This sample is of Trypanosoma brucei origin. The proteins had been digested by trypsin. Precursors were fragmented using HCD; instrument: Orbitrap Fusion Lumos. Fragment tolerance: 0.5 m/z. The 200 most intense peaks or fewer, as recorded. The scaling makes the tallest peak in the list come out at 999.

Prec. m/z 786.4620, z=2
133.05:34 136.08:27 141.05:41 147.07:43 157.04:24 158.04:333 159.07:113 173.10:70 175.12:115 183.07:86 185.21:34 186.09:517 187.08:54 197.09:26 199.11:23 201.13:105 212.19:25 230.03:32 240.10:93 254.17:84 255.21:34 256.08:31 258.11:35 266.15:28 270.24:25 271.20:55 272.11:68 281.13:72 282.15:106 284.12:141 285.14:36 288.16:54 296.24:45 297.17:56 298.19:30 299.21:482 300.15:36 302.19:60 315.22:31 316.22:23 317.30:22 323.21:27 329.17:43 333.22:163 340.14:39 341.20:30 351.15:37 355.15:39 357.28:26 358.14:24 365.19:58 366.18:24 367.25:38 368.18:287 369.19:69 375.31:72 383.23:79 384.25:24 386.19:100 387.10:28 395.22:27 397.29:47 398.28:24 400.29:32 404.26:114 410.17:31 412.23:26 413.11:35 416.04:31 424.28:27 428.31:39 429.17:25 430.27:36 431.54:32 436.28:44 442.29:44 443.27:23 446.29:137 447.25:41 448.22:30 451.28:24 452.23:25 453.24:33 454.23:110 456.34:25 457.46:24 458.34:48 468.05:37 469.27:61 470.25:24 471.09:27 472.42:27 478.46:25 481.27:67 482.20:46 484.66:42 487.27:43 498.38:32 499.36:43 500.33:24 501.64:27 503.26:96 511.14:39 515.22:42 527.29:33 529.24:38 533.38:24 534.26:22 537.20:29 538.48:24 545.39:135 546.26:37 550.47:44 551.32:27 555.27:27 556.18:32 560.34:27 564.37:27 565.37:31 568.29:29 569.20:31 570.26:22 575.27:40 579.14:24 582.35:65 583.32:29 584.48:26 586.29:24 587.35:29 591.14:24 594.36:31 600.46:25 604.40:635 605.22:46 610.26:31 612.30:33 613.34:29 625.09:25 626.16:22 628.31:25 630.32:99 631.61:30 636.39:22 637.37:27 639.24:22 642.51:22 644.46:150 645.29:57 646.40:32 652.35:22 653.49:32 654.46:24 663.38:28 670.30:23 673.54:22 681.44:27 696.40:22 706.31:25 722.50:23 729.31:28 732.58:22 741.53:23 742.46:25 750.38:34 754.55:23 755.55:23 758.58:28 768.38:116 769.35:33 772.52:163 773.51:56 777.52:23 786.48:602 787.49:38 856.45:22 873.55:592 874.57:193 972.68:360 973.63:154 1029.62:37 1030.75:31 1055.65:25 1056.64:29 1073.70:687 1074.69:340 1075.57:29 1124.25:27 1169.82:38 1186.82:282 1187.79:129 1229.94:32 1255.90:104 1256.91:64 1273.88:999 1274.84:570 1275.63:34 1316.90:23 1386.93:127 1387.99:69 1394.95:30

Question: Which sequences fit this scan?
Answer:
1) NAISLTVTQVVASLR (confidence 99%)

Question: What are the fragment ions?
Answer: 1273.88 is y12 | 1073.70 is y10 | 873.55 is y8 | 1274.84 is y12 iso1 | 186.09 is b2 | 299.21 is b3 | 972.68 is y9 | 1074.69 is y10 iso1 | 158.04 is a2 | 368.18 is b4-H2O | 1186.82 is y11 | 874.57 is y8 iso1 | 772.52 is y7 | 973.63 is y9 iso1 | 644.46 is y6 | 446.29 is y4 | 545.39 is y5 | 1187.79 is y11 iso1 | 1386.93 is y13 | 175.12 is y1 | 282.15 is b3-NH3 | 386.19 is b4 | 375.31 is y3 | 1387.99 is y13 iso1 | 582.35 is b6-H2O | 645.29 is y6 iso1 | 773.51 is y7 iso1 | 288.16 is y2 | 499.36 is b5 | 447.25 is y4 iso1 | 546.26 is y5 iso1 | 387.10 is b4 iso1 | 681.44 is b7-H2O | 357.28 is y3-H2O | 1055.65 is y10-H2O | 270.24 is y2-H2O | 600.46 is b6 | 754.55 is y7-H2O

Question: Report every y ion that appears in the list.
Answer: y1, y2, y3, y4, y5, y6, y7, y8, y9, y10, y11, y12 and y13.

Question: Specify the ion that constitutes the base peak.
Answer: That peak, m/z 1273.88, is y12: the last 12 residues (SLTVTQVVASLR), charge 1+.